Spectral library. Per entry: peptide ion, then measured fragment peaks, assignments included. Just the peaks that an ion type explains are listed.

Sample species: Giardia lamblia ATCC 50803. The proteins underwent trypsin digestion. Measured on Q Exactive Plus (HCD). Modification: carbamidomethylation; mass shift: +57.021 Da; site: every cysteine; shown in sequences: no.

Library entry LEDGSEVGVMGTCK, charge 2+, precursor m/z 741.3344
102.0555,31 Imm-E
129.1023,61 y1-H2O
130.0866,25 y1-NH3
133.0432,46 Imm-C(cam)
147.1128,49 y1
215.1389,100 a2
243.1335,58 b2
307.1429,20 y2
358.1616,18 b3
465.2126,32 y4
596.2529,50 y5
695.3190,14 y6
752.3428,87 y7
851.4108,42 y8
980.4568,24 y9
1124.5111,27 y11
1239.5369,52 y12
Match confidence: 0.99

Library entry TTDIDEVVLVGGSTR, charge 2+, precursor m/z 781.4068
129.1023,22 int. VG-CO
157.0971,8 int. VG
175.1072,19 a2
175.1190,18 y1
185.0921,17 b2-H2O
185.1650,9 int. VL-CO
201.1235,29 int. DI-CO
202.0820,8 int. GGS
203.1024,22 b2
213.1593,8 int. VL
217.0816,9 int. TD
229.1191,15 int. DI
245.0761,12 int. DE
300.1192,39 b3-H2O
318.1294,67 b3
344.1451,20 int. DID
403.2198,18 a4
420.2203,17 y4
431.2129,9 b4
445.1909,9 int. TDID
477.2418,100 y5
546.2396,9 b5
576.3107,60 y6
675.2872,10 b6
689.3949,77 y7
756.3375,11 b7-H2O
774.3533,12 b7
788.4630,93 y8
873.4224,7 b8
887.5351,46 y9
1016.5742,37 y10
1131.6010,78 y11
1244.6907,13 y12
1359.7107,22 y13
Match confidence: 0.99